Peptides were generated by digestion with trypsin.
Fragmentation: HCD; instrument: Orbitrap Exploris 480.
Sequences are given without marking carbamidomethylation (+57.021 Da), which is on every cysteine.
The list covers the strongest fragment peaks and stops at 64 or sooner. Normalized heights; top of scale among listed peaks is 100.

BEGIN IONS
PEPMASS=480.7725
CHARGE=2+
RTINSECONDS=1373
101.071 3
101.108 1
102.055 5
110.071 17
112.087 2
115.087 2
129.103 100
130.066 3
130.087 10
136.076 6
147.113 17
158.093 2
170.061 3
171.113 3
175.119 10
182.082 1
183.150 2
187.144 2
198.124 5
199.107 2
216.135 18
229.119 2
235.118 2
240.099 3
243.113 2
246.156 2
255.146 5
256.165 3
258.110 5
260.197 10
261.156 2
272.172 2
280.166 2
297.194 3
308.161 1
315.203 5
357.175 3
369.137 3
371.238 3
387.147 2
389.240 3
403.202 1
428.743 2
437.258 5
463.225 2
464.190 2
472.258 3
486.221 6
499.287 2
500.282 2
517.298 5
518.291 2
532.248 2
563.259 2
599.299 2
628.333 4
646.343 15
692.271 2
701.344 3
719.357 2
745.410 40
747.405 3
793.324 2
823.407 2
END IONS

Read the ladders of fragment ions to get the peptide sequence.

For precursor m/z 480.7725 and charge 2+: neutral mass 959.530 Da.

We read the y series from the C-terminus, starting from water plus a proton (19.018):
y1 147.113: +128.095 = K
y2 260.197: +113.084 = L/I
y3 389.240: +129.043 = E
y4 517.298: +128.058 = Q
y5 646.343: +129.045 = E
y6 745.410: +99.067 = V
Last y ion to MH+: 215.13 = a gap that may be K + S (this step gives no order)

Take a proton (1.007) as the start and read the b series from the N-terminus:
b2 216.135: +215.128 = a gap that may be K + S (this step gives no order)
b3 315.203: +99.068 = V
b(n) 701.344: +386.141 = an unassigned stretch
Step from the final b ion to the whole peptide (MH+ - H2O): 241.18 = a gap that may be K + L/I (this step gives no order)

Together the steps give (215.128 Da)VEQELK, with each open stretch written as its mass. Mass does not tell L from I, so L stands for either.

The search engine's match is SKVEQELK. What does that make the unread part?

215.128: SK, 215.127 by calculation
The whole peptide comes to 959.529 Da, against 959.530 measured.

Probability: 99%
Assigned peaks: Q immonium (101.071), K immonium (101.108), E immonium (102.055), y1-H2O (129.103), y1-NH3 (130.087), y1 (147.113), b2-H2O (198.124), b2-NH3 (199.107), b2 (216.135), y2 (260.197), b3-H2O (297.194), b3 (315.203), int. VEQ (357.175), y3 (389.240), y7-NH3^2 (428.743), y7^2 (437.258), p-NH3^2 (472.258), int. VEQE (486.221), y4-H2O (499.287), y4 (517.298), y5-H2O (628.333), y5 (646.343), b6 (701.344), y6 (745.410)